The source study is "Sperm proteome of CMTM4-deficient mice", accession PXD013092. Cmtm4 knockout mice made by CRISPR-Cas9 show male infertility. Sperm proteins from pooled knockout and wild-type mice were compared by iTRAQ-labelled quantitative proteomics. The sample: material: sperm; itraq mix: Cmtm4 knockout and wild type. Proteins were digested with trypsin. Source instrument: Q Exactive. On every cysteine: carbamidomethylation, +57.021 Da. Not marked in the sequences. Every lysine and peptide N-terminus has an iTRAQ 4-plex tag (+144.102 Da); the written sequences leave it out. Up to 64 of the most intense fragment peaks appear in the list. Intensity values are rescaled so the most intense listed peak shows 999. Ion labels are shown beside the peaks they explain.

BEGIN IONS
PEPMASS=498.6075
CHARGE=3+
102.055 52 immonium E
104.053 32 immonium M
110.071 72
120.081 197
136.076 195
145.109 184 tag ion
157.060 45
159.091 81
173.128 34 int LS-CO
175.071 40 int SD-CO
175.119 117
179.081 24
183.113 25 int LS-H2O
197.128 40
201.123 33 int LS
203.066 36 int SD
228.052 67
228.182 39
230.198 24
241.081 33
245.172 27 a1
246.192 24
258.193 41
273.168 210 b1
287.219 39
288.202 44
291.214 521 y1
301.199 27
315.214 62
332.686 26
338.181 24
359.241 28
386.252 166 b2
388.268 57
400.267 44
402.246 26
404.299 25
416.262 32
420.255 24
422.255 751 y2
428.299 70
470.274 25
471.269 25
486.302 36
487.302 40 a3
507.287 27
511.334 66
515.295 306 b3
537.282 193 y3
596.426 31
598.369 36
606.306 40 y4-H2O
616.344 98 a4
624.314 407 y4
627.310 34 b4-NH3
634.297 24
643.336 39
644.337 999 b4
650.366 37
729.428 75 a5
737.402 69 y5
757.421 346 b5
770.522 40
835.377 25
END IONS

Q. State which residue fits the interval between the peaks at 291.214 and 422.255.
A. Difference 131.041, in line with methionine (M) (residue mass 131.040).

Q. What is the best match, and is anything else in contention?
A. QLEELLSDMK, probability 0.99

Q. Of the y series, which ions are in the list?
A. y1, y2, y3, y4 and y5.

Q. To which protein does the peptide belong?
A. Chromodomain-helicase-DNA-binding protein 5 (Chd5, A2A8L1), residues 1861 to 1870 (other genes whose proteins hold it: 2).

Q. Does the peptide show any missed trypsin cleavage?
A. The peptide contains none.

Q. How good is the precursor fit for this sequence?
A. Calculated m/z: 498.6090; error: -2.9 ppm.